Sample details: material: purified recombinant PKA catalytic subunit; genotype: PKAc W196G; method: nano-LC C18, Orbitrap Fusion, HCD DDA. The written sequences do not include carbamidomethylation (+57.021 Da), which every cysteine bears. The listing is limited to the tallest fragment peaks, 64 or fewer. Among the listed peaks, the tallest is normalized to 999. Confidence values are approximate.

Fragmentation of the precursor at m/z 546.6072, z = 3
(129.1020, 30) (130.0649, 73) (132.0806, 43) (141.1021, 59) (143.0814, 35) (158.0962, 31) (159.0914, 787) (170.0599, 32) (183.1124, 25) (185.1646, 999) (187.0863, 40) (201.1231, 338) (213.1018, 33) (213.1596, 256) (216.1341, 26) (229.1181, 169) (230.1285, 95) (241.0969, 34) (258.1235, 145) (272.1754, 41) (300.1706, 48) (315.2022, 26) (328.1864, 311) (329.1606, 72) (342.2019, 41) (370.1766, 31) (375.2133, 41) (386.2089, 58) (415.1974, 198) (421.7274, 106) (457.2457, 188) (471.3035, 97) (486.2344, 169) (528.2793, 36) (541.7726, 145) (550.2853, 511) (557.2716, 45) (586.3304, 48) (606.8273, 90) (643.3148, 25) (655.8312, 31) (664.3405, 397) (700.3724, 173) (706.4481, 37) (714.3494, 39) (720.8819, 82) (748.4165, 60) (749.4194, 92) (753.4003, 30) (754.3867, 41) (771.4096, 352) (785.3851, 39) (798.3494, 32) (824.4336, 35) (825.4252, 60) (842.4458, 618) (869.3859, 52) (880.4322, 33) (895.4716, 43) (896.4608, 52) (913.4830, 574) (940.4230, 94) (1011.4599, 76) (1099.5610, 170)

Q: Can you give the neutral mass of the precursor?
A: 1636.800 Da, which is the difference m/z − 1.00728 multiplied by 3.

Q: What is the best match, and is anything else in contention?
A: VIDIWAAANDRVS[Phospho]K
Confidence in the match: 0.99
Next best: none

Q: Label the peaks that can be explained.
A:
185.1646	a2
159.0914	imm W
842.4458	y8-H3PO4
913.4830	y9-H3PO4
550.2853	y10-H3PO4++
664.3405	y12-H3PO4++
771.4096	y7-H3PO4
201.1231	internal ID-CO
328.1864	b3
213.1596	b2
415.1974	internal DIW
457.2457	y9-H3PO4++
700.3724	y6-H3PO4
1099.5610	y10-H3PO4
486.2344	internal DIWA
229.1181	internal ID
258.1235	internal WA
421.7274	y8-H3PO4++
471.3035	y4-H3PO4
230.1285	internal WA-CO
940.4230	y8
606.8273	y11-H3PO4++
720.8819	y13-H3PO4++
1011.4599	y9
329.1606	internal WAA
386.2089	y7-H3PO4++
869.3859	y7
586.3304	y5-H3PO4
300.1706	internal IW
342.2019	internal IDI
272.1754	internal IW-CO
528.2793	internal IDIW
143.0814	internal AA
798.3494	y6
129.1020	y1-H2O
315.2022	y3-H3PO4
216.1341	y2-H3PO4

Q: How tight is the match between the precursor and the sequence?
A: Using the theoretical m/z of 546.6064, one obtains an error of +1.4 ppm.

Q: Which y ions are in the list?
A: y6, y7, y8 and y9.